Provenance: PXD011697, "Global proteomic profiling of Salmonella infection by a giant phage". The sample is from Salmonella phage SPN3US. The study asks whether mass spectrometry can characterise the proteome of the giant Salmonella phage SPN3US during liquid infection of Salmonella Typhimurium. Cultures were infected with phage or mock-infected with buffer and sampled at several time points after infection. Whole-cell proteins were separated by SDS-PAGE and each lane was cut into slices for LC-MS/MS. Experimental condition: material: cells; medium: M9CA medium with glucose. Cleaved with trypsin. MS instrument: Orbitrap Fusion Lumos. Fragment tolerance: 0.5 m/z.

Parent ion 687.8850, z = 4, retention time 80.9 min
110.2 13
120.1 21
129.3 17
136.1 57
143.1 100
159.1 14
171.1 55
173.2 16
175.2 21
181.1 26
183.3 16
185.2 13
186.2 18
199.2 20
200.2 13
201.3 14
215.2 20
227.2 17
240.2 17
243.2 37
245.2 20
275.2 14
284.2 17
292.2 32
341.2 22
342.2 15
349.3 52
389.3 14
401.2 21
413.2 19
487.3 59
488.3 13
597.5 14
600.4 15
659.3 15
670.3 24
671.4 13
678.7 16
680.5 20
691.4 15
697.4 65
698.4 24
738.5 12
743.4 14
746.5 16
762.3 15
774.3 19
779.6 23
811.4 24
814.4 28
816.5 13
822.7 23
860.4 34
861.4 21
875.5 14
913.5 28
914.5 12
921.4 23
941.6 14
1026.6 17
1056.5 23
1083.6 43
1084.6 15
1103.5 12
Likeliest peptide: AVLEVAGVHNVLAK(cam)AYGSTNPINVVR (prob. 65%)
Neutral mass: 2747.511 Da
Peak labels: 136.1 -> Imm-Y | 143.1 -> a2 | 171.1 -> b2 | 175.2 -> y1 | 284.2 -> b3 | 292.2 -> b6^2 | 349.3 -> y6^2 | 413.2 -> b4 | 487.3 -> y4 | 488.3 -> y4 M+1 | 600.4 -> y5 | 697.4 -> y6 | 698.4 -> y6 M+1 | 738.5 -> y13^2 | 811.4 -> y7 | 860.4 -> y24^3 | 875.5 -> b17^2 | 1026.6 -> b20^2 | 1056.5 -> y10 | 1083.6 -> y20^2